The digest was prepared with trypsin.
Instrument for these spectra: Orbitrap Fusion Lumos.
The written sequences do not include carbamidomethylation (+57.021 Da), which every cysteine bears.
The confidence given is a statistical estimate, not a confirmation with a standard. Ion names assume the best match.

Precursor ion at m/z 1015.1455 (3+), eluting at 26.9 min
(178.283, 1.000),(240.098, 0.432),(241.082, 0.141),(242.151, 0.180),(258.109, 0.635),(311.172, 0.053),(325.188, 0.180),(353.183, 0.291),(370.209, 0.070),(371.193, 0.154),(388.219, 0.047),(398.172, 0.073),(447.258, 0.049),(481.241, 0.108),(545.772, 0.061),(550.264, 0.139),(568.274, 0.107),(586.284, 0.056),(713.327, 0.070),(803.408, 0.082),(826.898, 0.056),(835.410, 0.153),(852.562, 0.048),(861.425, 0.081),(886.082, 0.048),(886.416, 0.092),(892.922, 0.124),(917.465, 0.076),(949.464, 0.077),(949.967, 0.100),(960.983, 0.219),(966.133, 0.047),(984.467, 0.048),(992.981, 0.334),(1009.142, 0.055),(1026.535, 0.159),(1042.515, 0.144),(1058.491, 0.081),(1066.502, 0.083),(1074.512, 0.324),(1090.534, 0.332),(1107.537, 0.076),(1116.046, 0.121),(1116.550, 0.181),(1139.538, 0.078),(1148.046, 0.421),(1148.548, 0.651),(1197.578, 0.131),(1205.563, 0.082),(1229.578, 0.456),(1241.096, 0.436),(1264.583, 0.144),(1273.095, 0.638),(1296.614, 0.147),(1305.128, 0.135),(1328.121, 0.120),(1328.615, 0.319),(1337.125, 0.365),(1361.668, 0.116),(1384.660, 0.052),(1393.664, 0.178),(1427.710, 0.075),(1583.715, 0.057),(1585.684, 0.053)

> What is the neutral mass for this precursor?
Take the m/z, subtract 1.00728, multiply what remains by 3, and you get 3042.415 Da.

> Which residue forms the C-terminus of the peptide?
The residue is lysine (K).

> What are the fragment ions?
447.26 -> y4+; 1090.53 -> y9+; 545.77 -> y9++; 1427.71 -> y12+ +HSI; 835.41 -> y14++ +QN; 892.92 -> y15++ +D; 949.46 -> y16++ +L; 992.98 -> y17++ +S; 1074.51 -> y18++ +Y; 1148.05 -> y19++ +F; 1229.58 -> y20++ +Y; 1273.10 -> y21++ +S; 1337.13 -> y22++ +Q; 1393.66 -> y23++ +I; 258.11 -> b2+ +EQ; 371.19 -> b3+ +I; 586.28 -> b5+ +QS; 861.43 -> y7-H2O+; 1026.54 -> y9-CH4SO+; 803.41 -> y14-CH4SO++; 826.90 -> y14-NH3++; 917.47 -> y16-CH4SO++; 960.98 -> y17-CH4SO++; 984.47 -> y17-NH3++; 1042.52 -> y18-CH4SO++; 1116.05 -> y19-CH4SO++; 1139.54 -> y19-NH3++; 1197.58 -> y20-CH4SO++; 1241.10 -> y21-CH4SO++; 1264.58 -> y21-NH3++; 1305.13 -> y22-CH4SO++; 1328.12 -> y22-H2O++; 1328.62 -> y22-NH3++; 1361.67 -> y23-CH4SO++; 1384.66 -> y23-H2O++; 240.10 -> b2-H2O+; 241.08 -> b2-NH3+; 353.18 -> b3-H2O+; 481.24 -> b4-H2O+; 568.27 -> b5-H2O+; 1009.14 -> precursor-H2O+++; 242.15 -> internal QI; 325.19 -> internal IPN; 370.21 -> internal QIQ; 398.17 -> internal SYF; 949.97 -> y16++ iso1; 1116.55 -> y19-CH4SO++ iso1; 1148.55 -> y19++ iso1

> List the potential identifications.
EQIQSYFYSLDQNHSIPNRM[Oxidation]EQTAK, high

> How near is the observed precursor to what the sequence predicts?
Referenced to the computed m/z of 1015.1453, the error is +0.2 ppm.

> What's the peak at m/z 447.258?
Ion y4+ is the peak at m/z 447.258: the last 4 residues (QTAK), charge 1+.

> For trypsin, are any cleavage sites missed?
1 skipped, after R19.